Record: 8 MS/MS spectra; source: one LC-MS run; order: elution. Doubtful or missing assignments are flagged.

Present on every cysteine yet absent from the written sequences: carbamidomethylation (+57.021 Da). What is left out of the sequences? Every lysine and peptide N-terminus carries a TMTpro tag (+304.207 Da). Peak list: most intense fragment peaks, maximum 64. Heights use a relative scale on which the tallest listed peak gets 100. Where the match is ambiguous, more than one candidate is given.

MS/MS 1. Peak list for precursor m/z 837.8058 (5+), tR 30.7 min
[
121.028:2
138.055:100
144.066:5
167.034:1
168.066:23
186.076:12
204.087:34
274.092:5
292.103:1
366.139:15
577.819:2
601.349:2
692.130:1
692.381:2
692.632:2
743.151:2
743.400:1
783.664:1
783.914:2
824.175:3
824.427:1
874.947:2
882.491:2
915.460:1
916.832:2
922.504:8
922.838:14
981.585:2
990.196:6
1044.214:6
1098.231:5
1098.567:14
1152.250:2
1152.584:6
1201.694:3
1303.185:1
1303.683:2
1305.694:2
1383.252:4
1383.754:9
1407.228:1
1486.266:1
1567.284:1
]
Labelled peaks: none
Best match: unidentified

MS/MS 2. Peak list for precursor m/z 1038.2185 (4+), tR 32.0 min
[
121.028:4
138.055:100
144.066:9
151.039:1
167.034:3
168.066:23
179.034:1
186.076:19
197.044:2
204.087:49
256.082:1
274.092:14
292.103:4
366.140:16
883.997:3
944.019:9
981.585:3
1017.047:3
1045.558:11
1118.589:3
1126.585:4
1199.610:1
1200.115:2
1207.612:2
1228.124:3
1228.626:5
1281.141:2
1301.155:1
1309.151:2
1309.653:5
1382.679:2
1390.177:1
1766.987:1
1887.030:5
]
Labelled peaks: none
Best match: unassigned

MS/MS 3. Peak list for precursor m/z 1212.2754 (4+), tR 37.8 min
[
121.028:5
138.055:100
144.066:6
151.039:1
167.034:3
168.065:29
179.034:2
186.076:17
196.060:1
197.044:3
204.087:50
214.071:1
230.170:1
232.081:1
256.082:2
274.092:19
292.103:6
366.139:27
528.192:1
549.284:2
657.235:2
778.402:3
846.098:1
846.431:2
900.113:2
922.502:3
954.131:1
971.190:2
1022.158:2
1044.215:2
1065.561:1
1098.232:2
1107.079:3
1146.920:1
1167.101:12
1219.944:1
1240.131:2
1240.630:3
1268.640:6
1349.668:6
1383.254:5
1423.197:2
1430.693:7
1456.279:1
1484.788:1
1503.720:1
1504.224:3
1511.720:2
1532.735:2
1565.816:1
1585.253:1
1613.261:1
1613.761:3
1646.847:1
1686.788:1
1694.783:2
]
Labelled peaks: none
Best match: no confident match

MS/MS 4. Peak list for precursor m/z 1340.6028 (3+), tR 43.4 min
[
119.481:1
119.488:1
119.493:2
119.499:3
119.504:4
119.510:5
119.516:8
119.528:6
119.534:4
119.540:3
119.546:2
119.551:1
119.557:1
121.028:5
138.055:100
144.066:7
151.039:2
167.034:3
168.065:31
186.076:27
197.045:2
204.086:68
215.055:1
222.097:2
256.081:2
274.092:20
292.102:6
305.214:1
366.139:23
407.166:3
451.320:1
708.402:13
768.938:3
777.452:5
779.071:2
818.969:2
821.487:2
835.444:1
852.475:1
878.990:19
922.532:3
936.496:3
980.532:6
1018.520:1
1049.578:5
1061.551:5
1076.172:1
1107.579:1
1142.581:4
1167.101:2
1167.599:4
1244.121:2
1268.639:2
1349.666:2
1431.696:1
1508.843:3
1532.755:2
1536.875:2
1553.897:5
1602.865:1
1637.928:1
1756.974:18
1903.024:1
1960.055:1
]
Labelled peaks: 138.055 HexNAc fragment, 204.086 HexNAc, 168.065 HexNAc-2H2O, 186.076 HexNAc-H2O, 366.139 HexHexNAc, 274.092 NeuAc-H2O, 878.990 Y1(2+), 1756.974 Y1, 708.402 y3, 144.066 HexNAc fragment, 292.102 NeuAc, 980.532 Y2(2+), 1553.897 Y0, 1061.551 Y3(2+), 777.452 Y0(2+), 1142.581 Y4(2+), 922.532 y5, 821.487 y4, 451.320 y1, 305.214 intact tag, 1903.024 Y1+Fuc, 1960.055 Y2
Best match: GGN(HexNAc6Hex5Fuc1NeuAc1)VTLPCK (prob. 90%)

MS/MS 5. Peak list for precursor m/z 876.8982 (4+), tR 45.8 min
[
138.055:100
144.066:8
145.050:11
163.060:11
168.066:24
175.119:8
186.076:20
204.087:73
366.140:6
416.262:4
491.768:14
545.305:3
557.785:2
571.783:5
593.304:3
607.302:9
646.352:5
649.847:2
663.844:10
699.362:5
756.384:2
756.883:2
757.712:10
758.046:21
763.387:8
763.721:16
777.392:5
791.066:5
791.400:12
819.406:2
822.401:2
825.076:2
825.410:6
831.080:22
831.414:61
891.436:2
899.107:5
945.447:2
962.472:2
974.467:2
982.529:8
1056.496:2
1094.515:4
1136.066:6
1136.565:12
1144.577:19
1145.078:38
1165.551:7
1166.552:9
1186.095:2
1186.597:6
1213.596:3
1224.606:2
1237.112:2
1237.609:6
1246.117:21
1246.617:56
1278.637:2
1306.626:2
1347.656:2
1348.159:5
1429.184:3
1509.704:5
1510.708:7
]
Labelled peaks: 138.055 HexNAc fragment, 204.087 HexNAc, 831.414 Y1(3+) M+1, 1246.617 Y1(2+) M+1, 1145.078 Y0(2+) M+1, 168.066 HexNAc-2H2O, 831.080 Y1(3+), 1246.117 Y1(2+), 186.076 HexNAc-H2O, 1144.577 Y0(2+), 763.721 Y0(3+) M+1, 491.768 b6(2+), 663.844 b9(2+), 607.302 b8(2+), 144.066 HexNAc fragment, 763.387 Y0(3+), 982.529 b6, 175.119 y1, 366.140 HexHexNAc, 646.352 y5, 699.362 b10(2+), 1509.704 Y4(2+), 777.392 y6, 1348.159 Y2(2+) M+1, 571.783 b7(2+), 416.262 y3, 1213.596 b8, 545.305 y4, 756.883 b11(2+) M+1, 962.472 y8, 756.384 b11(2+), 1306.626 y11, 1347.656 Y2(2+), 945.447 y8-NH3, 891.436 y7
Best match: RGTFTDCALAN(HexNAc2Hex5)MTEQIR (prob. 90%)

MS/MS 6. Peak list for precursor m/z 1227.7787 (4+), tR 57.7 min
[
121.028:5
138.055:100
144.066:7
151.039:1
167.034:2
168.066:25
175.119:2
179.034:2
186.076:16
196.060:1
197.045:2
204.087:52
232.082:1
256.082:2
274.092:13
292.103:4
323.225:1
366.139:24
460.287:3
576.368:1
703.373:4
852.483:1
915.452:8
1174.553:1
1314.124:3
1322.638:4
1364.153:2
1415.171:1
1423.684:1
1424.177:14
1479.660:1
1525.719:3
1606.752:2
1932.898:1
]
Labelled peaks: none
Best match: unassigned

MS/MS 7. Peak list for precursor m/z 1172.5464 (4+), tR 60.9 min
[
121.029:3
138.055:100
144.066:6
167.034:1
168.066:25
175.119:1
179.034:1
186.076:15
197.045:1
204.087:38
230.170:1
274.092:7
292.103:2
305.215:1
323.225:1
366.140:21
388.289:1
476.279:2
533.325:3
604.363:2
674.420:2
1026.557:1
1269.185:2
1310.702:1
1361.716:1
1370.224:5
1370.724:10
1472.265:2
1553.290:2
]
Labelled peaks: none
Best match: unknown

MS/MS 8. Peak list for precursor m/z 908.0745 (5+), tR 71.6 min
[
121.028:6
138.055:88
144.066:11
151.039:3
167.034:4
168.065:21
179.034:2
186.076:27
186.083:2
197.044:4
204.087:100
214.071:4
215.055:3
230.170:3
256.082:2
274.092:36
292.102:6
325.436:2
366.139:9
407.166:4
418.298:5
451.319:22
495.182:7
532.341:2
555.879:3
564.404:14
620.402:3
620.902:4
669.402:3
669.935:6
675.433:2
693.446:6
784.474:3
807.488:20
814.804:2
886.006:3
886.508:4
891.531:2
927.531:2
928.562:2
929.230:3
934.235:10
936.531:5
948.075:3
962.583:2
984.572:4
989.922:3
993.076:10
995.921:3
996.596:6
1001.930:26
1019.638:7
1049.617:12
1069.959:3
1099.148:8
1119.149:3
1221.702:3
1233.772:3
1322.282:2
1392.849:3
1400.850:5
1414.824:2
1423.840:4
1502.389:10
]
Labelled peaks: 204.087 HexNAc, 138.055 HexNAc fragment, 274.092 NeuAc-H2O, 186.076 HexNAc-H2O, 1001.930 Y1(3+), 451.319 y1, 168.065 HexNAc-2H2O, 807.488 y4, 564.404 y2, 144.066 HexNAc fragment, 934.235 Y0(3+), 1502.389 Y1(2+), 366.139 HexHexNAc, 1019.638 y6, 693.446 y3, 292.102 NeuAc, 669.935 b6(2+), 418.298 b1, 1400.850 Y0(2+), 1119.149 b14(2+), 784.474 b8(2+), 1233.772 y8, 555.879 b4(2+), 620.402 b5(2+), 948.075 b11(2+), 675.433 y3-H2O, 891.531 b10(2+)
Best match: IFLKEVN(HexNAc4Hex3Fuc1NeuAc1)DTLLVNELK (prob. 90%)

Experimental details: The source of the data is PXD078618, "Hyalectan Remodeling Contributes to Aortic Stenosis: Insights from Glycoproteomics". This one is from Homo sapiens. Proteins were subjected to digestion with trypsin. The measurements used Orbitrap Ascend as the mass spectrometer and HCD for fragmentation.